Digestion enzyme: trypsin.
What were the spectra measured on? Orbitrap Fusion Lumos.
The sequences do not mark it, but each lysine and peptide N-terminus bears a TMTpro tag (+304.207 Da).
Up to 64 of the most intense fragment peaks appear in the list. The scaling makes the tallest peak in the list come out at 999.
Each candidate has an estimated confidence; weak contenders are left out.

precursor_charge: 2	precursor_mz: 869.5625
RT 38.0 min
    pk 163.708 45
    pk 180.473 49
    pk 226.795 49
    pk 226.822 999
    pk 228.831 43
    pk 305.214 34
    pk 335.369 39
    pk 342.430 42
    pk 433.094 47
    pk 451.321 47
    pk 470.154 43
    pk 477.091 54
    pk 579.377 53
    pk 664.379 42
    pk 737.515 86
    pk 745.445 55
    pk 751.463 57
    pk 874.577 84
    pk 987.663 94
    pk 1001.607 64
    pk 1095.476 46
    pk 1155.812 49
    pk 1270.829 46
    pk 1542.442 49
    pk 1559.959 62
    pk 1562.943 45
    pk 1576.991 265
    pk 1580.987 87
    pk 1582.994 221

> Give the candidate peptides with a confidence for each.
{"KHITAGAK": "confident, 98%"}

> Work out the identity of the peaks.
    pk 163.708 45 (?)
    pk 180.473 49 (?)
    pk 226.795 49 (?)
    pk 226.822 999 (?)
    pk 228.831 43 (?)
    pk 305.214 34 (intact tag)
    pk 335.369 39 (?)
    pk 342.430 42 (?)
    pk 433.094 47 (?)
    pk 451.321 47 (y1)
    pk 470.154 43 (?)
    pk 477.091 54 (?)
    pk 579.377 53 (y3)
    pk 664.379 42 (?)
    pk 737.515 86 (b1)
    pk 745.445 55 (?)
    pk 751.463 57 (y5)
    pk 874.577 84 (b2)
    pk 987.663 94 (b3)
    pk 1001.607 64 (y7)
    pk 1095.476 46 (?)
    pk 1155.812 49 (?)
    pk 1270.829 46 (?)
    pk 1542.442 49 (?)
    pk 1559.959 62 (?)
    pk 1562.943 45 (?)
    pk 1576.991 265 (?)
    pk 1580.987 87 (?)
    pk 1582.994 221 (?)